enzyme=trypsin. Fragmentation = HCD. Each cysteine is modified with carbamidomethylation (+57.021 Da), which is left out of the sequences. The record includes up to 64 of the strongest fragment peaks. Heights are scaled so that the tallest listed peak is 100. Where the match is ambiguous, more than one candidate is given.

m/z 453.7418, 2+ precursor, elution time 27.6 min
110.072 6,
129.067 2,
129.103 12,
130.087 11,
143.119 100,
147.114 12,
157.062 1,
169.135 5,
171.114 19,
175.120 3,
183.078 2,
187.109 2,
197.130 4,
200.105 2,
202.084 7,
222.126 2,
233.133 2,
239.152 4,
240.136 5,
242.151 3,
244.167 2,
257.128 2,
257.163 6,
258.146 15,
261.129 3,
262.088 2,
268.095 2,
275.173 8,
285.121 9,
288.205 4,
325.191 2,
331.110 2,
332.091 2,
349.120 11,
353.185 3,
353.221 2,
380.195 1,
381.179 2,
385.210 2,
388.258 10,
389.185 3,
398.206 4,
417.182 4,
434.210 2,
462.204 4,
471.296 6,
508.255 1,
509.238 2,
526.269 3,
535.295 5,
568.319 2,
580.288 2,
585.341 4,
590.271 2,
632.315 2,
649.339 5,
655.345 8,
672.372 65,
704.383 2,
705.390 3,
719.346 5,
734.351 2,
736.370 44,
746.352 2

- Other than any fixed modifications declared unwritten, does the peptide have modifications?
  Yes. What should be reported: oxidation on M5.

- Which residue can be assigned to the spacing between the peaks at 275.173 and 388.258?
  Peak-to-peak difference 113.085; matches leucine or isoleucine (L/I), residue mass 113.084.

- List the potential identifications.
  1) AVSNM[Oxidation]LQK	confident, 99%

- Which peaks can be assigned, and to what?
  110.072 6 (?),
129.067 2 (?),
129.103 12 (y1-H2O),
130.087 11 (y1-NH3),
143.119 100 (a2),
147.114 12 (y1),
157.062 1 (?),
169.135 5 (?),
171.114 19 (b2),
175.120 3 (?),
183.078 2 (?),
187.109 2 (int. VS),
197.130 4 (?),
200.105 2 (?),
202.084 7 (int. SN),
222.126 2 (?),
233.133 2 (int. M[Oxidation]L-CO),
239.152 4 (?),
240.136 5 (b3-H2O),
242.151 3 (int. LQ),
244.167 2 (?),
257.128 2 (?),
257.163 6 (y2-H2O),
258.146 15 (b3),
261.129 3 (int. M[Oxidation]L),
262.088 2 (int. NM[Oxidation]),
268.095 2 (?),
275.173 8 (y2),
285.121 9 (?),
288.205 4 (?),
325.191 2 (?),
331.110 2 (int. SNM[Oxidation]-H2O),
332.091 2 (?),
349.120 11 (int. SNM[Oxidation]),
353.185 3 (?),
353.221 2 (?),
380.195 1 (?),
381.179 2 (?),
385.210 2 (?),
388.258 10 (y3),
389.185 3 (int. M[Oxidation]LQ),
398.206 4 (?),
417.182 4 (?),
434.210 2 (?),
462.204 4 (int. SNM[Oxidation]L),
471.296 6 (y4-CH4SO),
508.255 1 (?),
509.238 2 (?),
526.269 3 (?),
535.295 5 (y4),
568.319 2 (?),
580.288 2 (?),
585.341 4 (y5-CH4SO),
590.271 2 (?),
632.315 2 (b6),
649.339 5 (y5),
655.345 8 (?),
672.372 65 (y6-CH4SO),
704.383 2 (?),
705.390 3 (?),
719.346 5 (y6-NH3),
734.351 2 (?),
736.370 44 (y6),
746.352 2 (?)

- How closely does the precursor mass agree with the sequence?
  Error in ppm: +5.5 (calculated m/z 453.7393).

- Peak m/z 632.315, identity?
  m/z 632.315 = b6; the first 6 residues (AVSNML), charge 1+.

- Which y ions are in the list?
  y1, y2, y3, y4, y5 and y6.